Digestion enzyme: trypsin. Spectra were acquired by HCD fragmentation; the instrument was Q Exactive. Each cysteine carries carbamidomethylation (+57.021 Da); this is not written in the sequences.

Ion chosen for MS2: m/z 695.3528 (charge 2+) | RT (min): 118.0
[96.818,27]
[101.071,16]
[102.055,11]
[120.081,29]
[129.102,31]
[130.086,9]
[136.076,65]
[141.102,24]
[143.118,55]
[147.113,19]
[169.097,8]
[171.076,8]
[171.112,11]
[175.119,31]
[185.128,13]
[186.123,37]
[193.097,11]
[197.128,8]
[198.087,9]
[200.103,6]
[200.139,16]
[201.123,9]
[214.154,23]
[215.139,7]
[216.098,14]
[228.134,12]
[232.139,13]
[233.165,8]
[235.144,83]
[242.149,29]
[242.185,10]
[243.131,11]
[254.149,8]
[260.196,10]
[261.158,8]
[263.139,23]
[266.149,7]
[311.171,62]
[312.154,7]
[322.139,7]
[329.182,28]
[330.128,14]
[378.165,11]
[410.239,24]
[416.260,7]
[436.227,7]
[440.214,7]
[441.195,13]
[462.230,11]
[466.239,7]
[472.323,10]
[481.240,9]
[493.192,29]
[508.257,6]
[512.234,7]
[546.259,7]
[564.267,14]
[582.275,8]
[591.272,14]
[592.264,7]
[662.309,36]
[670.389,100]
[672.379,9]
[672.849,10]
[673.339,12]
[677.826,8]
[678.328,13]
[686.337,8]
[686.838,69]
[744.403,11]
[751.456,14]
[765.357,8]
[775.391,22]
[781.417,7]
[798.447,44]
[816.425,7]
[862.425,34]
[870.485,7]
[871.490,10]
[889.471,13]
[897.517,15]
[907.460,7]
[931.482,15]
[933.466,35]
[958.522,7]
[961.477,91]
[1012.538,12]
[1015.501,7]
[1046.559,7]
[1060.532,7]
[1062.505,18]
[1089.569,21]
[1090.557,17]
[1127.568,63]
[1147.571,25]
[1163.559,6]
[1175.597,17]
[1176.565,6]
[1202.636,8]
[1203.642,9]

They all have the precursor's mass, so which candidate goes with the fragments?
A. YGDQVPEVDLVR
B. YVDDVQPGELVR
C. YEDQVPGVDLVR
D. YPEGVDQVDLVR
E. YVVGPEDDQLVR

Candidate B. The matched b and y ions number 1 for A, 10 for B, 1 for C, 2 for D and 3 for E.

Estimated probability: 0.99
Interpreted peaks:
175.119 → y1+
670.389 → y6+
798.447 → y7+
897.517 → y8+
1012.538 → y9+
1127.568 → y10+
263.139 → b2+
378.165 → b3+
493.192 → b4+
592.264 → b5+
781.417 → y7-NH3+
235.144 → a2+
564.267 → a5+
686.838 → p-NH3++
330.128 → int(VDD)
440.214 → int(DVQP)
101.071 → Q immonium
102.055 → E immonium
136.076 → Y immonium